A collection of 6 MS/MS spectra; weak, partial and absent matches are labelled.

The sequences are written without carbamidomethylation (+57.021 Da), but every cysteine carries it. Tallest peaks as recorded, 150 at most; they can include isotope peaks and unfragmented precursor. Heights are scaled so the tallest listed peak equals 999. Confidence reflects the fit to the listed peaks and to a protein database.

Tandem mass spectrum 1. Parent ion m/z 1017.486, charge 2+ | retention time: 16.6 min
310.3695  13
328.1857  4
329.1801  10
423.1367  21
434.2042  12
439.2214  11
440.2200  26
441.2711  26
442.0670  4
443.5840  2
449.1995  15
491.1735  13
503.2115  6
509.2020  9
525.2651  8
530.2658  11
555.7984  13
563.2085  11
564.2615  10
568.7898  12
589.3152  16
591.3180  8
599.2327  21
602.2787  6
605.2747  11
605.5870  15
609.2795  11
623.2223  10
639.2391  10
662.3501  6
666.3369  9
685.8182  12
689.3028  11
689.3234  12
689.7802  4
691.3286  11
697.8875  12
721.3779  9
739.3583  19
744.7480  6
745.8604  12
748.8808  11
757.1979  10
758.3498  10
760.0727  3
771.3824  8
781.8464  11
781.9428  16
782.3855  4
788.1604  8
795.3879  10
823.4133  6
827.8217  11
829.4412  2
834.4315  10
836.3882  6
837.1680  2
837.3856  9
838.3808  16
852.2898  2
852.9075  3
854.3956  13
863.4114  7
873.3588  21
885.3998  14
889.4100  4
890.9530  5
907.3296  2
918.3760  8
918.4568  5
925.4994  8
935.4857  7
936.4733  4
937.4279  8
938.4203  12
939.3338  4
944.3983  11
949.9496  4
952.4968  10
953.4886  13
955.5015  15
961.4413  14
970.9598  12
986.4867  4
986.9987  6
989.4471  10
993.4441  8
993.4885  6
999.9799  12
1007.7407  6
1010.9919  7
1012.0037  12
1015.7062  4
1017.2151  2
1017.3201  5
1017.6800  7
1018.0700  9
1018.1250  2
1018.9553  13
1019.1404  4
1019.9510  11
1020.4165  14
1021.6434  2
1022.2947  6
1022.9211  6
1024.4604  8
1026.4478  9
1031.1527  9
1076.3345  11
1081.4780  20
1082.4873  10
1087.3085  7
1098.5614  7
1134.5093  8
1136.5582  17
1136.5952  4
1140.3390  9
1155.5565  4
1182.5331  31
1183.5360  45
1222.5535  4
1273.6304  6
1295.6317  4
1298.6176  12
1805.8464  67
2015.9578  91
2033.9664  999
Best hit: IDVLN(-17.03)NSLTGSTFSYEYK
Probability: 20%
Alternatives: IDVLNN(-17.03)SLTGSTFSYEYK (20%)
These differ only in where the modification sits.
Fragment ions (best match):
- 439.2214: y3
- 602.2787: y4
- 689.3234: y5
- 836.3882: y6
- 937.4279: y7
- 1024.4604: y8
- 1081.4780: y9
- 1182.5331: y10
- 1295.6317: y11
- 1805.8464: y16
- 328.1857: b3
- 441.2711: b4
- 739.3583: b7
- 953.4886: b9
- 834.4315: b8-18
- 935.4857: b9-18
- 936.4733: b9-17
- 993.4885: b10-17
- 925.4994: a9
- 2033.9664: precursor
- 1082.4873: y9 M+1
- 1183.5360: y10 M+1

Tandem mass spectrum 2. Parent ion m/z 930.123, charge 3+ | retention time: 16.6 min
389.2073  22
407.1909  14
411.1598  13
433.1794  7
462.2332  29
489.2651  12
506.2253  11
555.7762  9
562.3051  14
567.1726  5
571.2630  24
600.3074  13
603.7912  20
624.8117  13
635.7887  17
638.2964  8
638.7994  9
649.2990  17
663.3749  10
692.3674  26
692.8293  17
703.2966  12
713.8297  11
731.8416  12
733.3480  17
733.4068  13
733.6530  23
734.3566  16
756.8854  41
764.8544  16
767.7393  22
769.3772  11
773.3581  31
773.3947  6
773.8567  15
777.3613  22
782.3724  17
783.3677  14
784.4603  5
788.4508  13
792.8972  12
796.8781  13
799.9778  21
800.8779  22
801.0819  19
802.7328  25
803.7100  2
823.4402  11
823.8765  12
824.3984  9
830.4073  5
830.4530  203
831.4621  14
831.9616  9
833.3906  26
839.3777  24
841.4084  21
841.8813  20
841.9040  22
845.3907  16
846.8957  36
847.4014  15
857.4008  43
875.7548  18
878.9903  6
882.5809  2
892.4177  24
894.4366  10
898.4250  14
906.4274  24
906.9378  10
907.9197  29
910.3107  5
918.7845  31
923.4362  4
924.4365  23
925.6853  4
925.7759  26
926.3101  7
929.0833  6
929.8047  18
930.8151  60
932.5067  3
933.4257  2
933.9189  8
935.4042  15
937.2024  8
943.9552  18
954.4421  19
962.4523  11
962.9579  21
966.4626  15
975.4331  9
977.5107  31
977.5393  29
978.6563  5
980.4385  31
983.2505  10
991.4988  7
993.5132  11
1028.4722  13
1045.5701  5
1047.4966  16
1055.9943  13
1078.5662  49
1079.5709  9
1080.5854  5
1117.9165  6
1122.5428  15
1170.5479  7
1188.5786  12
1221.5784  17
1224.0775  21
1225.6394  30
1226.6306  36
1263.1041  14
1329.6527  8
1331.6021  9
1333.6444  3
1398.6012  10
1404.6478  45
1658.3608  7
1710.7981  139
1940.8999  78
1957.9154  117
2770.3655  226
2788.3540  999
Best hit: VKNAFGDGLSQ(+0.98)SAEGTFTFPADVTTVK
Probability: 40%
Alternatives: VKN(+0.98)AFGDGLSQSAEGTFTFPADVTTVK (35%)
These differ only in where the modification sits.
Fragment ions (best match):
- 733.4068: y7
- 830.4530: y8
- 977.5393: y9
- 489.2651: y9^2+
- 1078.5662: y10
- 1225.6394: y11
- 692.3674: y13^2+
- 756.8854: y14^2+
- 943.9552: y18^2+
- 1188.5786: y23^2+
- 1224.0775: y24^2+
- 731.8416: b15^2+
- 782.3724: b16^2+
- 1710.7981: b17
- 906.4274: b18^2+
- 1028.4722: b20^2+
- 1221.5784: b24^2+
- 991.4988: y19-18^2+
- 600.3074: b6-17
- 773.3581: b16-18^2+
- 846.8957: b17-18^2+
- 1940.8999: b19-18
- 1263.1041: b25-18^2+
- 924.4365: precursor-17^3+
- 2788.3540: precursor
- 407.1909: internal GTFT
- 773.8567: b16-18^2+ M+1
- 831.4621: y8 M+1
- 847.4014: b17-18^2+ M+1
- 1079.5709: y10 M+1

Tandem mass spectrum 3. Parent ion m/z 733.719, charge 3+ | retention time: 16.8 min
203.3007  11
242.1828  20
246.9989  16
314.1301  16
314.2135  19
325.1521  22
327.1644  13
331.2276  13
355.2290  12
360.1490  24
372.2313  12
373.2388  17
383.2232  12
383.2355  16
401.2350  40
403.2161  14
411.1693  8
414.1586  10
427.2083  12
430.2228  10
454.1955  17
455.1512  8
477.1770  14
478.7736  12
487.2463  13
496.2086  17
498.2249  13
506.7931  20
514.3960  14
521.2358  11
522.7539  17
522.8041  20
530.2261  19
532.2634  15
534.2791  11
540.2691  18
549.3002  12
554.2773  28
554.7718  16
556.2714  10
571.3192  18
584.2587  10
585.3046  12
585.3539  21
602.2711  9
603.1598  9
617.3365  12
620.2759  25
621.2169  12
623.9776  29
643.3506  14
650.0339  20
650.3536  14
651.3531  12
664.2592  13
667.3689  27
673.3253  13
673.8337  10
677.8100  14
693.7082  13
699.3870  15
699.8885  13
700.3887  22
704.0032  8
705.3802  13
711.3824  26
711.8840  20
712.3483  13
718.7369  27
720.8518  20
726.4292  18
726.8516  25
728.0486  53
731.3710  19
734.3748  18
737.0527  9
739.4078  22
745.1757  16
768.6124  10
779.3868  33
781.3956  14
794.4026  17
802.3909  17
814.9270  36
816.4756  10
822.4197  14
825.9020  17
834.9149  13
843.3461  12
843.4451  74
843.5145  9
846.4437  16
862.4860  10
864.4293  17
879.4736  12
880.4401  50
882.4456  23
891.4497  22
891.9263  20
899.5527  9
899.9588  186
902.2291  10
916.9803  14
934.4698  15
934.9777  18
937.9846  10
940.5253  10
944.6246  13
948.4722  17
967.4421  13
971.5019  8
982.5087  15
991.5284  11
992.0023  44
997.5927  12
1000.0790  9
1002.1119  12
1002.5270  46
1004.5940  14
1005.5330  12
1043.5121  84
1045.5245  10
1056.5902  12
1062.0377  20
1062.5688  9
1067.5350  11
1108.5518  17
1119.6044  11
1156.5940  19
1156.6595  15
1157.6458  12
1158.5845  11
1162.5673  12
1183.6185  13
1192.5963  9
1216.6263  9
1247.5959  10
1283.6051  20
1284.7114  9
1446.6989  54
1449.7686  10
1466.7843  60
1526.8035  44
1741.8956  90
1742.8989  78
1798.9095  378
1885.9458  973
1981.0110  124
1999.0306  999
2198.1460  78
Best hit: SLLSGNTELKIYTETW(+31.99)LAK
Probability: 90%
Calculated monoisotopic mass: 2198.1471 Da
Bonds covered: 13 of 18
Fragment ions:
- 331.2276: y3
- 549.3002: y4
- 650.3536: y5
- 779.3868: y6
- 880.4401: y7
- 1043.5121: y8
- 1156.5940: y9
- 699.3870: y11^2+
- 1526.8035: y12
- 1741.8956: y14
- 1798.9095: y15
- 899.9588: y15^2+
- 1885.9458: y16
- 1999.0306: y17
- 314.2135: b3
- 401.2350: b4
- 802.3909: b8
- 1156.6595: b11
- 891.4497: y15-17^2+
- 934.4698: y16-18^2+
- 1981.0110: y17-18
- 383.2355: b4-18
- 982.5087: b17-18^2+
- 728.0486: precursor-17^3+
- 360.1490: internal SGNT
- 699.8885: y11^2+ M+1
- 700.3887: y11^2+ M+2
- 934.9777: y16-18^2+ M+1
- 1742.8989: y14 M+1

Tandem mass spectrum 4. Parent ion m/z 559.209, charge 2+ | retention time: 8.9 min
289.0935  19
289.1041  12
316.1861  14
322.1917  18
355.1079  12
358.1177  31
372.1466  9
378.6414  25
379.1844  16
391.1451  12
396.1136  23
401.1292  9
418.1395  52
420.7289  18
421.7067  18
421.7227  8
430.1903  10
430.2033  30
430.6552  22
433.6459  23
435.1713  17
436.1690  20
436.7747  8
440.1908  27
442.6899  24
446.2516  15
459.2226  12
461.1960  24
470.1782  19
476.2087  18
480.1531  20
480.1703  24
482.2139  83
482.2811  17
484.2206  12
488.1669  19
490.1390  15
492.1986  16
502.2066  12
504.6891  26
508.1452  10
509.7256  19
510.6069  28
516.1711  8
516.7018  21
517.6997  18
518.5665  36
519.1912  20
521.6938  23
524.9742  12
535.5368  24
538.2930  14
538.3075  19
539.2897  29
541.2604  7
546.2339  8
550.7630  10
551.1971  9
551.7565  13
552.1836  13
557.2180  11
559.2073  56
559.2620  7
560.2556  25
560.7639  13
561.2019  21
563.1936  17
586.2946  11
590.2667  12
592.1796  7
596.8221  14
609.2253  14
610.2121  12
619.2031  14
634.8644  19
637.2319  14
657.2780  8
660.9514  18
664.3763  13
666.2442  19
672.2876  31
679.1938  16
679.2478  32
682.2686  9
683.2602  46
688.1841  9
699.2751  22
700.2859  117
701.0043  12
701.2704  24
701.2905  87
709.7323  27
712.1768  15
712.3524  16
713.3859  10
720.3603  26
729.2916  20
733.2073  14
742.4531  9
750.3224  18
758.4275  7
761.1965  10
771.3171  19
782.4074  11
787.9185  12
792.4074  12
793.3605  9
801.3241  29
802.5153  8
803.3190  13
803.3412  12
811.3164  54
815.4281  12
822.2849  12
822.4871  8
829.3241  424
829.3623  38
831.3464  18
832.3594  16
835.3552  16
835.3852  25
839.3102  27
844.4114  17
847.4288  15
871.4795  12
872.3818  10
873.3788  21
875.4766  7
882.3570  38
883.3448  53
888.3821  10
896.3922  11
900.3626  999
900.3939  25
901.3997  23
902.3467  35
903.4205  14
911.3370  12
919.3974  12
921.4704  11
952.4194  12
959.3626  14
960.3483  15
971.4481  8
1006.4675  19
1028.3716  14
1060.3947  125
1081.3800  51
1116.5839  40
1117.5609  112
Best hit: GCAEW(+31.99)CFR
Probability: 90%
Calculated monoisotopic mass: 1116.4117 Da
Bonds covered: 6 of 7
Fragment ions:
- 322.1917: y2
- 482.2139: y3
- 700.2859: y4
- 829.3241: y5
- 900.3626: y6
- 1060.3947: y7
- 289.0935: b3
- 418.1395: b4
- 683.2602: y4-17
- 811.3164: y5-18
- 882.3570: y6-18
- 883.3448: y6-17
- 521.6938: y7-18^2+
- 559.2073: precursor^2+
- 490.1390: internal EW(+31.99)C-18
- 508.1452: internal EW(+31.99)C
- 701.2905: y4 M+1

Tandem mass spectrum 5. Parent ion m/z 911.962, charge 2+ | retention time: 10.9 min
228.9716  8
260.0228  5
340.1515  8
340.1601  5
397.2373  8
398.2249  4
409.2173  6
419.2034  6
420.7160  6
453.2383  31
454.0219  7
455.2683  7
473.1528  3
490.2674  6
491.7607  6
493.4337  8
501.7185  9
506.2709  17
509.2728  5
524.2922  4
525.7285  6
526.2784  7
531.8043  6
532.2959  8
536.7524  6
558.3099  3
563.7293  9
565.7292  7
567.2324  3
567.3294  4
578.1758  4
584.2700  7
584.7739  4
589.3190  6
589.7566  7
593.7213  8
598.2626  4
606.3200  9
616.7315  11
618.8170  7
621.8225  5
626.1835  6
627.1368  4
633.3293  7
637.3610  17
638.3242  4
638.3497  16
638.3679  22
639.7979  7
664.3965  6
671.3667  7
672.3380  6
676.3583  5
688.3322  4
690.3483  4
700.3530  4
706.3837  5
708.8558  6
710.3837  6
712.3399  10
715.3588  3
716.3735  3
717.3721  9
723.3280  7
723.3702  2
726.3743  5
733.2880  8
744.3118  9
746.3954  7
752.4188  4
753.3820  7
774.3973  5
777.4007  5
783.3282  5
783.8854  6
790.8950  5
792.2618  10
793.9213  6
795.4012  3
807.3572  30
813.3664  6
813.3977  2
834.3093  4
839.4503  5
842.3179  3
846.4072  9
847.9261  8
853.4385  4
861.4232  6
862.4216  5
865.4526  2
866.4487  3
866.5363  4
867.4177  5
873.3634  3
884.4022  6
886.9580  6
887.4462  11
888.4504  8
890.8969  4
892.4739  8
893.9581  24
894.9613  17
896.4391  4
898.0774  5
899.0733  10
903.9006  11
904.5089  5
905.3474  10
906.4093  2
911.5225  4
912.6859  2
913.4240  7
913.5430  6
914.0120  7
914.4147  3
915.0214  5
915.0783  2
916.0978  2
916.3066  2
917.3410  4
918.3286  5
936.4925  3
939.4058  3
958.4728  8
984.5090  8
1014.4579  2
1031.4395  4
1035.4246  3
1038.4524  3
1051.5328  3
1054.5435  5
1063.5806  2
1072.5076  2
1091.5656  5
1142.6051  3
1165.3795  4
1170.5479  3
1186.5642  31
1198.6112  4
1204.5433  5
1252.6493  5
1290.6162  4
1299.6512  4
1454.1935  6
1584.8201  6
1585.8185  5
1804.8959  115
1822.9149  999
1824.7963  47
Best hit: THTIAINNANTFQHQL
Probability: 60%
Fragment ions:
- 672.3380: y5
- 887.4462: y7
- 958.4728: y8
- 1072.5076: y9
- 536.7524: y9^2+
- 1186.5642: y10
- 1299.6512: y11
- 1584.8201: y14
- 861.4232: y15^2+
- 340.1601: b3
- 453.2383: b4
- 524.2922: b5
- 637.3610: b6
- 865.4526: b8
- 936.4925: b9
- 846.4072: b15^2+
- 506.2709: b5-18
- 1822.9149: precursor
- 888.4504: y7 M+1
- 1585.8185: y14 M+1

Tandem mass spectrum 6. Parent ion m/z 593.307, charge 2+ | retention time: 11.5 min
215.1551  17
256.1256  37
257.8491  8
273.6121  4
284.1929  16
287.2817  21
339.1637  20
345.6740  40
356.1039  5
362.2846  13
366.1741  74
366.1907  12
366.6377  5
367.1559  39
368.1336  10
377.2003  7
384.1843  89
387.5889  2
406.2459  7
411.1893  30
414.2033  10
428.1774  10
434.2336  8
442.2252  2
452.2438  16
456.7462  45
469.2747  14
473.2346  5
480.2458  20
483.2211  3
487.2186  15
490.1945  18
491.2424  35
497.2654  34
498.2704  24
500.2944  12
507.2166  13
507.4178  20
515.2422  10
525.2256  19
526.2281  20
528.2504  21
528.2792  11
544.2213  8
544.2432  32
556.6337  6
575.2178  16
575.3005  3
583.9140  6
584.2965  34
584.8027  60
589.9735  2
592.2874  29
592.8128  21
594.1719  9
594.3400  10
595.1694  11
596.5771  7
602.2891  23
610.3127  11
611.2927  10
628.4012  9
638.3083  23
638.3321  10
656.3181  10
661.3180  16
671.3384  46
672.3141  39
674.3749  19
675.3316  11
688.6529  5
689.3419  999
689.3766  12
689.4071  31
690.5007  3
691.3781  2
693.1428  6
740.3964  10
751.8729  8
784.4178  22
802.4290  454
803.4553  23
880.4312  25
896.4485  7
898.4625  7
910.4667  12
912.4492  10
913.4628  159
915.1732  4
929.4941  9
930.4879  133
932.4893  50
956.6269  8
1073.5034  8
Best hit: (+27.99)-NIQLPTNTEK
Probability: 65%
Fragment ions:
- 377.2003: y3
- 491.2424: y4
- 689.3419: y6
- 802.4290: y7
- 930.4879: y8
- 256.1256: b2
- 384.1843: b3
- 497.2654: b4
- 910.4667: b8
- 473.2346: y4-18
- 671.3384: y6-18
- 672.3141: y6-17
- 784.4178: y7-18
- 913.4628: y8-17
- 456.7462: y8-18^2+
- 366.1741: b3-18
- 367.1559: b3-17
- 480.2458: b4-17
- 469.2747: a4
- 584.2965: precursor-18^2+
- 584.8027: precursor-17^2+

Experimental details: Digestion of the proteins employed trypsin. Run on timsTOF Pro, fragmented with CID.